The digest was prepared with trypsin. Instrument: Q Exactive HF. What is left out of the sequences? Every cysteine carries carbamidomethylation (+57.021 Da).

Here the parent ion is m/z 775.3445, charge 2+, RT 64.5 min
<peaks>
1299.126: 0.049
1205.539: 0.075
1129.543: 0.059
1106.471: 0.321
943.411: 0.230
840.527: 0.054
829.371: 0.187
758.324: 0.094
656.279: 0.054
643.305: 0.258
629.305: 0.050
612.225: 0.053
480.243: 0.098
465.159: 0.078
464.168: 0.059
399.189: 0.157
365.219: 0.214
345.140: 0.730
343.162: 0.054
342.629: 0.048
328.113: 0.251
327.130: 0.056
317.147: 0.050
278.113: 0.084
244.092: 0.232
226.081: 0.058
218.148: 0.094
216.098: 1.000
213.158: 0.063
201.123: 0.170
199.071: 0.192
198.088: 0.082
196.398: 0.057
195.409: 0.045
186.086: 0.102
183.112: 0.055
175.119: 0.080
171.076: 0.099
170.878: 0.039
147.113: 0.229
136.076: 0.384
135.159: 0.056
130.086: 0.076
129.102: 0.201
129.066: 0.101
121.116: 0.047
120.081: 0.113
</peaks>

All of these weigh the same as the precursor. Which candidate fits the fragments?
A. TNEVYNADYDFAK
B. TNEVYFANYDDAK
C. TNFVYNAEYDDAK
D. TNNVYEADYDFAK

Candidate A, TNEVYNADYDFAK.

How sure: almost certain
Ion assignments:
mz,ion
216.10,b2
345.14,b3
136.08,imm Y
1106.47,y9
643.31,y5
328.11,b3-17
244.09,internal-NE
943.41,y8
147.11,y1
365.22,y3
129.10,y1-18
199.07,b2-17
829.37,y7
201.12,y2-17
120.08,imm F
186.09,internal-NA
480.24,y4
218.15,y2
758.32,y6
278.11,internal-YN
198.09,b2-18
465.16,internal-ADYD
130.09,y1-17
1205.54,y10
226.08,internal-NE-18
327.13,b3-18
343.16,internal-NEV
317.15,a3